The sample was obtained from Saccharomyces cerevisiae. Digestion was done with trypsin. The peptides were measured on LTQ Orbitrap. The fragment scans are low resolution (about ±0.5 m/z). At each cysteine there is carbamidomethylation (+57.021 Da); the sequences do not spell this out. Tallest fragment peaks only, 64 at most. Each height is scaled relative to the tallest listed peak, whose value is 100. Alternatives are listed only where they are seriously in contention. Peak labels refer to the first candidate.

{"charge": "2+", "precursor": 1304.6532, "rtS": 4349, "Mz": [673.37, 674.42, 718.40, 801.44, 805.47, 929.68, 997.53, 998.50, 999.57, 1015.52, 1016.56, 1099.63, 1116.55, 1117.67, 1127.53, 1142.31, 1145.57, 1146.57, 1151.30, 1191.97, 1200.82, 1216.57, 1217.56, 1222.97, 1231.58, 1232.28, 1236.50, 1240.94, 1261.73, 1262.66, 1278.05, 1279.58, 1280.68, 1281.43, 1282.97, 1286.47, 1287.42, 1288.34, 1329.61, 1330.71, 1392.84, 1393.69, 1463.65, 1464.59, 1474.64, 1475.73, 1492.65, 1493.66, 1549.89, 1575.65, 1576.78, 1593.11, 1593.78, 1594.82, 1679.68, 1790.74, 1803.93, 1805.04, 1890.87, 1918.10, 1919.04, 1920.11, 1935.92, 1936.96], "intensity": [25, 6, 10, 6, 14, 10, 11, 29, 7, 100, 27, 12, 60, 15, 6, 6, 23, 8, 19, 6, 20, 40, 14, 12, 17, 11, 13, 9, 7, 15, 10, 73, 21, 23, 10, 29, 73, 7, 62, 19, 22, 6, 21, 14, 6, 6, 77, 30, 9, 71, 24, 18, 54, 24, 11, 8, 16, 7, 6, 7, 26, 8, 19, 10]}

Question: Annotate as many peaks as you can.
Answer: y6 (718.40), y7 +S (805.47), y9 +PL (1015.52), y10 +T (1116.55), y11 +Y (1279.58), y12 +I (1392.84), y13 +A (1463.65), y15 +SE (1679.68), y17 +QQ (1935.92), y20^2 +LHD (1151.30), y21^2 +V (1200.82), b6 (673.37), b7 +Q (801.44), b10 +QSE (1145.57), b11 +A (1216.57), b12 +I (1329.61), b13 +Y (1492.65), b14 +T (1593.78), b16 +PL (1803.93), b17 +S (1890.87), b22^2 (1231.58), y9-18 (997.53), y10-17 (1099.63), y11-18 (1261.73), y11-17 (1262.66), b10-18 (1127.53), b13-18 (1474.64), b13-17 (1475.73), b14-18 (1575.65), b9-18 or y9-17 (998.50), b6 13C (674.42), y10 13C (1117.67), b10 13C (1146.57), b11 13C (1217.56), y11 13C (1280.68), b12 13C (1330.71), y12 13C (1393.69), y13 13C (1464.59), b13 13C (1493.66), b14-18 13C (1576.78), b14 13C (1594.82), b16 13C (1805.04), y17 13C (1936.96)

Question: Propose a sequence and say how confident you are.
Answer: HAVLHDQQSEAIYTPLSTLNNEK
Confidence: 0.99

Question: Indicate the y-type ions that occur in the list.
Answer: y6, y7, y9, y10, y11, y12, y13, y15, y17, y20 and y21.

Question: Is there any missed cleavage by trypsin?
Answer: Missed sites: 0.

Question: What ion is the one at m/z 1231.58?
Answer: Identity of m/z 1231.58: b22^2 - the first 22 residues (HAVLHDQQSEAIYTPLSTLNNE), charge 2+.

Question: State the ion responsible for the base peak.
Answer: The peak at m/z 1015.52 is y9: the last 9 residues (PLSTLNNEK), charge 1+.